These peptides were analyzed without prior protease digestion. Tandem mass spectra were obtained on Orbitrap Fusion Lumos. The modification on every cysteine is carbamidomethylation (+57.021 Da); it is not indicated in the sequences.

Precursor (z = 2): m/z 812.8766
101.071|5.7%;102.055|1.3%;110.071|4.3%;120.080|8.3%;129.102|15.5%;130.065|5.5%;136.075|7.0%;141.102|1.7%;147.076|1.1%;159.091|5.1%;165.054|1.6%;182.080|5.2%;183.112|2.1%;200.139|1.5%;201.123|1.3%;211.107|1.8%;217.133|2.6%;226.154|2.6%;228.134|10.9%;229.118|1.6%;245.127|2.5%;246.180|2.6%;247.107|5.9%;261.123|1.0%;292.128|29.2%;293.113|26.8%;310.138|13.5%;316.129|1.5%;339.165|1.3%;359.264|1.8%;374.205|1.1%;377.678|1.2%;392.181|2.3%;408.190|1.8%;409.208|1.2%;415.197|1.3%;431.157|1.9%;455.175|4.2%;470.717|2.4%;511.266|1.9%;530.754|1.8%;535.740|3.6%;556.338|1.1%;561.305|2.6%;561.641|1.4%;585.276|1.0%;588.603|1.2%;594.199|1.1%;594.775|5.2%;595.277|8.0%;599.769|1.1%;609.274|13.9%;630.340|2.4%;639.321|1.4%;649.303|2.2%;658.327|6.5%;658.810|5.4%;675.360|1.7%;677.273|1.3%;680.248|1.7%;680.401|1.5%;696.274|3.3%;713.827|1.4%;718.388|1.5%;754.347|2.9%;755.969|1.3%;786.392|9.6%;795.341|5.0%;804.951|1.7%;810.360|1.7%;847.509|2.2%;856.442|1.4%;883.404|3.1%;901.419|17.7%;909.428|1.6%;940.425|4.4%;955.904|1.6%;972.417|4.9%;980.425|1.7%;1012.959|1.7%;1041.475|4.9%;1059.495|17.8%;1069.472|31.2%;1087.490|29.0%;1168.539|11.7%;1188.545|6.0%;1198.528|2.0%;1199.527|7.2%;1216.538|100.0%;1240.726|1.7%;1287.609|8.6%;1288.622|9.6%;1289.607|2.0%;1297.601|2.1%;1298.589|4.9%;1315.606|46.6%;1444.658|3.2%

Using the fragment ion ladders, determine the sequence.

Precursor record: m/z 812.8766 | charge 2+ | neutral mass 1623.739 Da.

With water plus a proton (19.018) as the starting point, the y ladder from the C-terminus reads:
y1 182.080: +163.062 = Y
y2 310.138: +128.058 = Q
y3 409.208: +99.070 = V
Interval from the last y ion to the full peptide (MH+): 1215.54 = a stretch that the mass alone does not identify

Start at 1.007 (a proton) and follow the b series from the N-terminus:
b2 245.127: +244.120 = possibly F + P, or L/I + M
b3 408.190: +163.063 = Y
b5 658.327: +250.137 = possibly H + L/I
b6 786.392: +128.065 = Q
b7 901.419: +115.027 = D
b8 1087.490: +186.071 = W
b9 1216.538: +129.048 = E
b10 1315.606: +99.068 = V
How far from the last b ion to MH+ minus water? 291.13 = possibly Q + Y

What the steps support is [244.120]Y[250.137]QDWEVQY; they leave the rest open.

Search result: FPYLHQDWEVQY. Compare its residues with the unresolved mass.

FP weighs 244.121, for the gap of 244.120.
LH weighs 250.143, for the gap of 250.137.
Calculated mass 1623.736 Da; observed 1623.739 Da.

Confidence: 99%
Matched peaks:
m/z 101.071: imm Q
m/z 102.055: imm E
m/z 110.071: imm H
m/z 120.080: imm F
m/z 136.075: imm Y
m/z 159.091: imm W
m/z 182.080: y1
m/z 200.139: internal-VQ-28
m/z 201.123: internal-EV-28
m/z 211.107: internal-EV-18
m/z 217.133: a2
m/z 228.134: internal-VQ
m/z 229.118: internal-EV
m/z 245.127: b2
m/z 261.123: internal-PY
m/z 292.128: y2-18
m/z 293.113: y2-17
m/z 310.138: y2
m/z 316.129: internal-WE
m/z 374.205: internal-PYL
m/z 392.181: y3-17
m/z 408.190: b3
m/z 409.208: y3
m/z 415.197: internal-WEV
m/z 431.157: internal-DWE
m/z 511.266: internal-PYLH
m/z 535.740: b8-17^2
m/z 599.769: b9-18^2
m/z 609.274: y9^2
m/z 630.340: a5
m/z 639.321: internal-PYLHQ
m/z 649.303: b10-18^2
m/z 658.327: b5
m/z 713.827: b11-17^2
m/z 754.347: internal-PYLHQD
m/z 786.392: b6
m/z 883.404: b7-18
m/z 901.419: b7
m/z 1059.495: a8
m/z 1069.472: b8-18
m/z 1087.490: b8
m/z 1188.545: a9
m/z 1198.528: b9-18
m/z 1199.527: b9-17
m/z 1216.538: b9
m/z 1287.609: a10
m/z 1288.622: a10 13C
m/z 1297.601: b10-18
m/z 1298.589: b10-17
m/z 1315.606: b10